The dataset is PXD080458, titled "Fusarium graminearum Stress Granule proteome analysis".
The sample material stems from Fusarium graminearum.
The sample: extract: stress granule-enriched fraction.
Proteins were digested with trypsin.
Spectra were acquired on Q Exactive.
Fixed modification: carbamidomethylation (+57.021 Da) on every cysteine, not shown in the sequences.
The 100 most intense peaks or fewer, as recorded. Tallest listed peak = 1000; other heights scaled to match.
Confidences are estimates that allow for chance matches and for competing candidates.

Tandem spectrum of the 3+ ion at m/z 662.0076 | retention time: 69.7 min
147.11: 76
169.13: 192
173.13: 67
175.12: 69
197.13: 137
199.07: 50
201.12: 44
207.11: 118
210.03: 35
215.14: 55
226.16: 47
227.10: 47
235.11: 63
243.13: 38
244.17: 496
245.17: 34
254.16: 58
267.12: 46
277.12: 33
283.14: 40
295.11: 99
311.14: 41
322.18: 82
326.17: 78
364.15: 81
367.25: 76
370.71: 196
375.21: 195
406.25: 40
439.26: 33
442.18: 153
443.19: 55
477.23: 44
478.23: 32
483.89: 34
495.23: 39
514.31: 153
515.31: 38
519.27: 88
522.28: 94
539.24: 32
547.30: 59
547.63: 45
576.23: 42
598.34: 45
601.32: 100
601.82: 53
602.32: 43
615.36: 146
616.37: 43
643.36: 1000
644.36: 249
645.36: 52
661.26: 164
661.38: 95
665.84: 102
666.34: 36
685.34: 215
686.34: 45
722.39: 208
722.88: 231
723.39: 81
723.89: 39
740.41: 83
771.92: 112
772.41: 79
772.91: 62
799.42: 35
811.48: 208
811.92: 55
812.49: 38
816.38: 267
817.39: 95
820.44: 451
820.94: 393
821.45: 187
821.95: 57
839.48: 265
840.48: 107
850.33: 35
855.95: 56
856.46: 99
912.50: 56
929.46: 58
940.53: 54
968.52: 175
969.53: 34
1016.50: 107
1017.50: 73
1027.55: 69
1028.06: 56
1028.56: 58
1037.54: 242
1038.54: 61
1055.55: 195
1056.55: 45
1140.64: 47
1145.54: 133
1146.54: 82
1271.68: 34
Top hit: RPIFEPVESLMYFMPK (99%)
PTMs: none
Formula: C94H142N20O23S2
Observed mass: 1983.001 Da
Identified fragments:
147.11,y1
169.13,PV-28 internal
173.13,SL-28 internal
175.12,b3-18^2
197.13,PV internal
201.12,SL internal
226.16,y2-18
227.10,EP internal
244.17,y2
245.17,y2+i
254.16,b2
267.12,MY-28 internal
277.12,FE internal
283.14,YF-28 internal
295.11,MY internal
311.14,YF internal
322.18,b5^2
326.17,EPV internal
367.25,b3
370.71,b6^2
375.21,y3
442.18,MYF internal
443.19,MYF internal+i
495.23,SLMY internal
514.31,b4
515.31,b4+i
519.27,b9-18^2
522.28,y4
615.36,a5
616.37,a5+i
643.36,b5
644.36,b5+i
645.36,b5+2i
685.34,y5
740.41,b6
811.48,a7
812.49,a7+i
816.38,y6
817.39,y6+i
839.48,b7
840.48,b7+i
929.46,y7
940.53,a8
968.52,b8
969.53,b8+i
1016.50,y8
1017.50,y8+i
1027.55,a9
1028.56,a9+i
1037.54,b9-18
1038.54,b9-18+i
1055.55,b9
1056.55,b9+i
1145.54,y9
1146.54,y9+i